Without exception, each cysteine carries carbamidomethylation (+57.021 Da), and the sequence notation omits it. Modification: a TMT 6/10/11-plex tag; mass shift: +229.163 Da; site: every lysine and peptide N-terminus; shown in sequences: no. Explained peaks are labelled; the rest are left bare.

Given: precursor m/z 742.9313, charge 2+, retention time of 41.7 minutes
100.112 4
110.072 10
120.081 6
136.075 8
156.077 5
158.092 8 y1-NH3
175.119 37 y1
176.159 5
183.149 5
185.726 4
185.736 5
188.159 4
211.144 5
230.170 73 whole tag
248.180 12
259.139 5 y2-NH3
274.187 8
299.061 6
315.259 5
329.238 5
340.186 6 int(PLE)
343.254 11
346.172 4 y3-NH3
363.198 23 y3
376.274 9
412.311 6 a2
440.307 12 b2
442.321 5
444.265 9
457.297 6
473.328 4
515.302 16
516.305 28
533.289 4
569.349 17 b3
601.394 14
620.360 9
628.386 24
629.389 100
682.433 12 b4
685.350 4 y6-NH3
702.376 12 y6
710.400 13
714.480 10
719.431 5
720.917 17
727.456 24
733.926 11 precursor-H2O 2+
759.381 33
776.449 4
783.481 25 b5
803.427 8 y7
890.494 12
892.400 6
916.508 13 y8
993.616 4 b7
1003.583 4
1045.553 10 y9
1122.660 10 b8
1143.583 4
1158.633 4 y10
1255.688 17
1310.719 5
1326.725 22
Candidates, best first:
1. PIELTPLESTR - 99%
Calculated monoisotopic mass: 1483.8449 Da
Mass error: +2.1 ppm
Share of listed intensity explained: 37%
Protein match: Probable cytosol aminopeptidase (pepA, A0ABX6NJZ2)
Residues: 2-12
Order not fixed by the main ion series: P6-L7, S9-T10

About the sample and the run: Sample species: Oceanidesulfovibrio marinus. Conditions of this sample: run type: fraction series; strain: CS1; material: cells. Peptides were generated by digestion with trypsin. Precursors were fragmented using HCD; instrument: Q Exactive Plus.